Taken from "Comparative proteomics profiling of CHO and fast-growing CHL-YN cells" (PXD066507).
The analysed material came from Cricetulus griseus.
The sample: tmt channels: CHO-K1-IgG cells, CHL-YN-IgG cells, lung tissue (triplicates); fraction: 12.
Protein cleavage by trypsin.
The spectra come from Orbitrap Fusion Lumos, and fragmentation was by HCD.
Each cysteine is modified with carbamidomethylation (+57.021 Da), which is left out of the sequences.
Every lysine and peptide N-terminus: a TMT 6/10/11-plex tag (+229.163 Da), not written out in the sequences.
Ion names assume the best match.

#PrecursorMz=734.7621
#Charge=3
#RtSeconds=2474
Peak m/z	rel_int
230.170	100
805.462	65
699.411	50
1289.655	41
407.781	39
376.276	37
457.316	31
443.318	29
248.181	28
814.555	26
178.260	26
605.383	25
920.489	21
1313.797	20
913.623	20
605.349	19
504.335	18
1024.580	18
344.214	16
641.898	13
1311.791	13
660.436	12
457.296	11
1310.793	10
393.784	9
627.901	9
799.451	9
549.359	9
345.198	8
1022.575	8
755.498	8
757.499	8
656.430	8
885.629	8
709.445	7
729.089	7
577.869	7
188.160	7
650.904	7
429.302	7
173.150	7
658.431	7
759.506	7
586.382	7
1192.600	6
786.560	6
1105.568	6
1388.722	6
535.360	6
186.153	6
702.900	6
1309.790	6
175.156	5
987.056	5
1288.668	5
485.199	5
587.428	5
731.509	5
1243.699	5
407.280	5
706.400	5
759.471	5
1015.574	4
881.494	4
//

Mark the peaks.
230.170 is tag ion, 805.462 is y_5, 699.411 is b_9²⁺, 1289.655 is y_10, 407.781 is b_3²⁺, 376.276 is y_1, 457.316 is b_4²⁺, 814.555 is b_3, 605.383 is y_3, 920.489 is y_6, 913.623 is b_4, 504.335 is y_2, 344.214 is b_1, 641.898 is b_8²⁺, 457.296 is b_2, 799.451 is b_11²⁺, 549.359 is b_6²⁺, 885.629 is a_4, 729.089 is p-NH3³⁺, 577.869 is b_7²⁺, 429.302 is a_2, 1192.600 is y_9, 786.560 is a_3, 1105.568 is y_8, 1388.722 is y_11, 485.199 is int PSGQN[Deamidated]

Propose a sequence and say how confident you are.
NLKVPSGQN[Deamidated]AETQK
Estimated confidence: very strong

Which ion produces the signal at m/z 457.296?
The m/z 457.296 peak is b_2, meaning the first 2 residues (NL), charge 1+.